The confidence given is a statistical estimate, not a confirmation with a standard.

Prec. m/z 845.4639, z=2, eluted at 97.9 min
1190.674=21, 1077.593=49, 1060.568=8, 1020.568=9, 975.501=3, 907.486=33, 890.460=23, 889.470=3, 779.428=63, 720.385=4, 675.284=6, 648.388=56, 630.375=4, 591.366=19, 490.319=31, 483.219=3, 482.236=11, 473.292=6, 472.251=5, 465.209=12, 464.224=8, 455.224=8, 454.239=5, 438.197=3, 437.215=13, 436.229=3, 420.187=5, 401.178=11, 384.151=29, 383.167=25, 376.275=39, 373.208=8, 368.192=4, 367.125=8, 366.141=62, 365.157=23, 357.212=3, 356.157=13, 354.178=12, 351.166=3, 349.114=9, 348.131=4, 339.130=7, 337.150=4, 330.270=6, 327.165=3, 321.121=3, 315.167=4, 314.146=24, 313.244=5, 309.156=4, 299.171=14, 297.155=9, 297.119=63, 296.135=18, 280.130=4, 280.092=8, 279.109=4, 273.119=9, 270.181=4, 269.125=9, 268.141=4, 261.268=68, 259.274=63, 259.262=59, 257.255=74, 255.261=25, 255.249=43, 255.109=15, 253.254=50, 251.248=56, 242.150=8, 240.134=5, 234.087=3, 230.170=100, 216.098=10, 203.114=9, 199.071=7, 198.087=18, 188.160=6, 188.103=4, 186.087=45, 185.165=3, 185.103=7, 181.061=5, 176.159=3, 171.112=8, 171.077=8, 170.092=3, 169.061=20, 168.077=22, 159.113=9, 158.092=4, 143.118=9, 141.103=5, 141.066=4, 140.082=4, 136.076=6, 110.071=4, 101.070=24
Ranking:
1. QGQSVIGLQMGTNK(tmt) (high)
Elemental formula: C68[13C]4H125N20[15N]O23S | Theoretical neutral mass: 1688.9082 Da | Mass error: +3.0 ppm | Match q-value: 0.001 | Taxon: Mytilus galloprovincialis | Precursor neutral mass: 1688.913 Da | Order not fixed by the main ion series: Q1-G2
Peak annotations: 101.070 a1, 158.092 a2, 168.077 b2-H2O, 169.061 b2-NH3, 186.087 b2, 230.170 intact tag, 255.109 internal-GQS-H2O, 270.181 internal-VIG, 273.119 internal-GQS, 296.135 b3-H2O, 297.119 b3-NH3, 297.155 internal-QSV-H2O, 299.171 internal-GLQ, 314.146 b3, 315.167 internal-QSV, 357.212 internal-SVIG, 376.275 y1, 383.167 b4-H2O, 384.151 b4-NH3, 401.178 b4, 473.292 y2-NH3, 482.236 b5-H2O, 483.219 b5-NH3, 490.319 y2, 591.366 y3, 630.375 y4-H2O, 648.388 y4, 779.428 y5, 889.470 y6-H2O, 890.460 y6-NH3, 907.486 y6, 1020.568 y7, 1060.568 y8-NH3, 1077.593 y8, 1190.674 y9

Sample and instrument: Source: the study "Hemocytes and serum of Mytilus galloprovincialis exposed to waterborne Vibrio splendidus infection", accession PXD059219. This sample is of Mytilus galloprovincialis origin. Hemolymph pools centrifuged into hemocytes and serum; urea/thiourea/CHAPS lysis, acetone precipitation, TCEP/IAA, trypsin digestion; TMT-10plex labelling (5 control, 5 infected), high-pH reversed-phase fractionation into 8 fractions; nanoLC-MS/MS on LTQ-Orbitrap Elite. Sample conditions: run type: fraction series; material: hemocytes; tmt mix: 5 control and 5 Vibrio splendidus infected pools; fraction: high pH fraction 4. The sample was digested using trypsin. What were the spectra measured on? LTQ Orbitrap Elite.